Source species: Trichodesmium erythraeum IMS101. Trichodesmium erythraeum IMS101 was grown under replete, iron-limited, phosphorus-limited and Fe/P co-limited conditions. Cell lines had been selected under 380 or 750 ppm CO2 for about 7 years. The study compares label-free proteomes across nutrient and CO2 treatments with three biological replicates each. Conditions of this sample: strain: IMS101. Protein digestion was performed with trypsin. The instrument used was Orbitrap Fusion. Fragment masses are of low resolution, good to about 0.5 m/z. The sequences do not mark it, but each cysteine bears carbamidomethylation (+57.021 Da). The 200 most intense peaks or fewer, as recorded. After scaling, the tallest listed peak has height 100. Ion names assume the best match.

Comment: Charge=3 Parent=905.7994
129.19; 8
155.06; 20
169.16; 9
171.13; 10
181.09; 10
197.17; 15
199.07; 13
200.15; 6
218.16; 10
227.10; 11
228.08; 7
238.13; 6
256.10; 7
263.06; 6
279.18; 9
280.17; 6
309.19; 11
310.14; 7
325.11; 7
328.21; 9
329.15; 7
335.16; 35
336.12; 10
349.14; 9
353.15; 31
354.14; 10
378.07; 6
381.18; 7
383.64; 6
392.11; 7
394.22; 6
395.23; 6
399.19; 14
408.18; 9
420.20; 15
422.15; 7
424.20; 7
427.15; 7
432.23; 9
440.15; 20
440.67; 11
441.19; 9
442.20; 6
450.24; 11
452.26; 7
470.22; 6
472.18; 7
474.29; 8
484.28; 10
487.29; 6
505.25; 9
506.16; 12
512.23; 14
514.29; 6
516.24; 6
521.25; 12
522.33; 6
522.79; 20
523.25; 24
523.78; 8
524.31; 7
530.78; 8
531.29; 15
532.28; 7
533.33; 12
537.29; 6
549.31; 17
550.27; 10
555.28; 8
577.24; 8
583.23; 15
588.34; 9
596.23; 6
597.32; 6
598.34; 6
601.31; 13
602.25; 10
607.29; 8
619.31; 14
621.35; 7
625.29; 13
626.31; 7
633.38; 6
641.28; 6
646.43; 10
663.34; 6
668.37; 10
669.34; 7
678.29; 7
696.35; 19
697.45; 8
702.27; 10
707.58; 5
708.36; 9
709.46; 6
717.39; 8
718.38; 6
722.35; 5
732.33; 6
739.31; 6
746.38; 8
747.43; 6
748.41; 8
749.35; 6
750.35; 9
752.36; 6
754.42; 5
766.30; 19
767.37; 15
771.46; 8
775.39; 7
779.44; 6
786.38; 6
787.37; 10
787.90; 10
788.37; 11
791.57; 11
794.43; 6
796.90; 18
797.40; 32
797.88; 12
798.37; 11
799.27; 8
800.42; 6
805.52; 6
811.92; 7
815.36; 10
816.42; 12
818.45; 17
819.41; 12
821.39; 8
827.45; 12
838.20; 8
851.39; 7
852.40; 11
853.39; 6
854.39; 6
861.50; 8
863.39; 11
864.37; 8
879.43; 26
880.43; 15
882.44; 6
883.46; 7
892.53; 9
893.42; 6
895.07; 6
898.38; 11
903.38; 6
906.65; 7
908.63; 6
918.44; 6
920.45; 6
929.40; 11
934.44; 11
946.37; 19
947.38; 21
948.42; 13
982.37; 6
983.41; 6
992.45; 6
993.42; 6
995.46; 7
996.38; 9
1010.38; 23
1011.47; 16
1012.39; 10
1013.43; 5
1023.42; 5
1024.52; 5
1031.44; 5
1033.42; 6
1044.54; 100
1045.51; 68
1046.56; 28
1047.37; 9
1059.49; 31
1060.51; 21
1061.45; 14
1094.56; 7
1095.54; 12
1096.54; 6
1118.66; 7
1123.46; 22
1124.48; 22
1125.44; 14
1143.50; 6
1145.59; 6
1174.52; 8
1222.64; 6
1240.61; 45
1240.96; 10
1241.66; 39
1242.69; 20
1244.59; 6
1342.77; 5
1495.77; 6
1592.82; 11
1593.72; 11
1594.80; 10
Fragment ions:
218.16 y2
263.06 b2
349.14 y3
378.07 b3
420.20 y4
440.15 b7^2+
474.29 y9^2+
506.16 b4
516.24 y5-NH3
522.79 y10^2+
533.33 y5
619.31 b5
646.43 y6
717.39 y7
766.30 b6
787.37 b14^2+
797.40 y16^2+
818.45 y8
879.43 b7
880.43 b7 isotope
947.38 y9
948.42 y9 isotope
1010.38 b8
1011.47 b8 isotope
1044.54 y10
1045.51 y10 isotope
1123.46 b9
1240.61 y12
1495.77 y15
1592.82 y16
1593.72 y16 isotope
Plausible peptides:
- M(ox)DDKLM(ox)LMIPGPTPVPETALLAMAK, 50%
- M(ox)DDKLMLM(ox)IPGPTPVPETALLAMAK, 45%
Too few site-determining ions to place the modification firmly.
From protein: Serine--glyoxylate transaminase (Tery_3167, Q10ZM9)
Location: 1-25
Protein's organism: Trichodesmium erythraeum